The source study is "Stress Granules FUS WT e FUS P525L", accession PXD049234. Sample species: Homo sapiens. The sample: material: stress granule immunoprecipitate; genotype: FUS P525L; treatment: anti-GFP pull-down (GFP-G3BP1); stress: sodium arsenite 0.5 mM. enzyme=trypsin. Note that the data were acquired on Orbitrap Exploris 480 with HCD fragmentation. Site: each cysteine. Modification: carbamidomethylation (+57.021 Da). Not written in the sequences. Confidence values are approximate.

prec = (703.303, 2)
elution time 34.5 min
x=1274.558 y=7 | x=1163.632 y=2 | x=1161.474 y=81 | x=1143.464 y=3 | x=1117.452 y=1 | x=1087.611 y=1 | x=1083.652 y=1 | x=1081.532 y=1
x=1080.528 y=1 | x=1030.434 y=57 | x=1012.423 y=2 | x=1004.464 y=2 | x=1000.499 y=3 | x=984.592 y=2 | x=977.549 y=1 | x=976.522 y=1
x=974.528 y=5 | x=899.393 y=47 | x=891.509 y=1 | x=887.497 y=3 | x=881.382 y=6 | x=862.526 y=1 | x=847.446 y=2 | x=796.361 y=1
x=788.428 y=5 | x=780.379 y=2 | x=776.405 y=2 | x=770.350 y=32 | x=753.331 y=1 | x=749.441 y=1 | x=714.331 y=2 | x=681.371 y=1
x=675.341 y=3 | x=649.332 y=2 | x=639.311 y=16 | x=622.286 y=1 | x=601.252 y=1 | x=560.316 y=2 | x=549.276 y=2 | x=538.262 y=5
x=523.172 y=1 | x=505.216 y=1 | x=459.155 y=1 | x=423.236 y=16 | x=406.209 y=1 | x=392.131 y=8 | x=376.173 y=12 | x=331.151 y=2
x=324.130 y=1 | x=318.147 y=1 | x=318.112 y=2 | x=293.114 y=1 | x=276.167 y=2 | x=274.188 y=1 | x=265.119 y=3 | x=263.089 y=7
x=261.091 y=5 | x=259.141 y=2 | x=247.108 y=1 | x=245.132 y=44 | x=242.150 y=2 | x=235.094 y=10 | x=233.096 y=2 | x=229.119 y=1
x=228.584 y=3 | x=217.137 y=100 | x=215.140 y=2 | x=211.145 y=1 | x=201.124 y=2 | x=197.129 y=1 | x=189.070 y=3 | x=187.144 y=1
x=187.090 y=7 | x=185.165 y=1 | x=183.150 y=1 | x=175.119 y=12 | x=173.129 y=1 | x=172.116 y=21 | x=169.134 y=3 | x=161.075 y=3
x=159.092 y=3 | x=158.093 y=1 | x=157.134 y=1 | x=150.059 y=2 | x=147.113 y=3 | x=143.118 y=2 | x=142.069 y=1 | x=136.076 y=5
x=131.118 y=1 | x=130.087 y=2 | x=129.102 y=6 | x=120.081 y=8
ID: MIMMEMTDFTR
Conf.: 99%
Next best: n/a
Mods: none; Monoisotopic mass: 1404.5910 Da; Share of listed intensity explained: 77%; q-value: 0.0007; Observed mass: 1404.591 Da; Specificity: one end was not made by the enzyme; Stretches of unproven order: none
Fragment assignments:
mz,ion
217.137,a2
1161.474,y9
1030.434,y8
899.393,y7
245.132,b2
770.350,y6
639.311,y5
423.236,y3
376.173,b3
175.119,y1
235.094,MM-28 internal
392.131,MME internal
120.081,imm. F
263.089,MM internal
1274.558,y10
881.382,y7-18
261.091,ME internal
538.262,y4
1143.464,y9-18
259.141,y2-17
276.167,y2
233.096,MT internal
1012.423,y8-18
406.209,y3-17
158.093,y1-17
523.172,MMEM internal
622.286,y5-17
753.331,y6-17
505.216,IMME internal